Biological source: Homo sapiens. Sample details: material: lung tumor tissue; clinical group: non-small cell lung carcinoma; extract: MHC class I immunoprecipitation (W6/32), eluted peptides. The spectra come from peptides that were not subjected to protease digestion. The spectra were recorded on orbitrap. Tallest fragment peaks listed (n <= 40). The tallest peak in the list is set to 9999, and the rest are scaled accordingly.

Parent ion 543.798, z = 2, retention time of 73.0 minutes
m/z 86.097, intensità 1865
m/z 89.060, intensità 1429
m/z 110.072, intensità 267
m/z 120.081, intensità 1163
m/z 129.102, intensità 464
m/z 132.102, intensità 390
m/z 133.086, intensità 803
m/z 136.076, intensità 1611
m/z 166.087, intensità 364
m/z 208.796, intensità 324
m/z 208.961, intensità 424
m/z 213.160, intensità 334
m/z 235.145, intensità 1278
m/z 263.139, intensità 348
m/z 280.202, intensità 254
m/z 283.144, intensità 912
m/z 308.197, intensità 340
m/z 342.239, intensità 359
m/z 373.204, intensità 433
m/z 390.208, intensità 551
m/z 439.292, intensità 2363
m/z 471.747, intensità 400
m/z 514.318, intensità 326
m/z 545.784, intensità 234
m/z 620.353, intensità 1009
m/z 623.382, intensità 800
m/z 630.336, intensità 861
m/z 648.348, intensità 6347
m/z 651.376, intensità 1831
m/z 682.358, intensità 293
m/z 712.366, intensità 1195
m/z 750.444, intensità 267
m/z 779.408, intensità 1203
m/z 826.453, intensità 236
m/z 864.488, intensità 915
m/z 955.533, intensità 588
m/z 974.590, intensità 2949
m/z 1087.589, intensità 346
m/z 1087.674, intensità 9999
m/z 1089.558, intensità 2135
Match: MRILHVNGF
Certainty: high
Close rivals: -
Modified residues: none | Monoisotopic mass: 1085.5804 Da | Matched intensity: 16% | Cleavages seen: 5 of 8 | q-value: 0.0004 | Precursor neutral mass: 1085.581 Da | Residues whose order the peaks leave open: M1-L4
Assignments: L/I immonium = 86.097, H immonium = 110.072, F immonium = 120.081, y1 = 166.087, b4 = 514.318, a5 = 623.382, b5 = 651.376, b6 = 750.444, b7 = 864.488